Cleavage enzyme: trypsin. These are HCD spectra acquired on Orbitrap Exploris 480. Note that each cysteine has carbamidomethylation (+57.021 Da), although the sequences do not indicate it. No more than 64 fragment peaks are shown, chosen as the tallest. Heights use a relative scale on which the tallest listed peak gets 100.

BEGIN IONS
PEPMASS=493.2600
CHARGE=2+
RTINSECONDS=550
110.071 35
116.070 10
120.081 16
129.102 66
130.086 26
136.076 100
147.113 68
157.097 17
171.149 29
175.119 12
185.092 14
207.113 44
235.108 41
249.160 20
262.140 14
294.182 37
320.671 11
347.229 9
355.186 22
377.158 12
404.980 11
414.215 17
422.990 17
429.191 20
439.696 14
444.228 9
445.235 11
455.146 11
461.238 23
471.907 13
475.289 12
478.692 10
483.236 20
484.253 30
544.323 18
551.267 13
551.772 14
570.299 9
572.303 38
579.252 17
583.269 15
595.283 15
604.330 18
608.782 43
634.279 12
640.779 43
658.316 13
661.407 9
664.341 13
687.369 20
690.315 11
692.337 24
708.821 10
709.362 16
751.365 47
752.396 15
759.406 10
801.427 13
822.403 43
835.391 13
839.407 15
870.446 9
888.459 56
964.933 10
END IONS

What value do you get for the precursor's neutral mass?
Neutral mass: 984.505 Da; formula: (m/z − 1.00728) × 2.

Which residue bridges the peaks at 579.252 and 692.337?
The spacing of 113.085 matches leucine or isoleucine (L/I), whose residue mass is 113.084.

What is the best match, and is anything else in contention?
PSQEHIFK
Assignment confidence: 99%

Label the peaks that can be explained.
147.11  y1
129.10  y1-H2O
888.46  y7
294.18  y2
110.07  H immonium
484.25  precursor-H2O²⁺
130.09  y1-NH3
692.34  b6
544.32  y4
157.10  a2
579.25  b5
120.08  F immonium
839.41  b7
185.09  b2
664.34  a6
801.43  y6
870.45  y7-H2O

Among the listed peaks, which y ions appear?
y1, y2, y4, y6 and y7.

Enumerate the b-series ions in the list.
b2, b5, b6 and b7.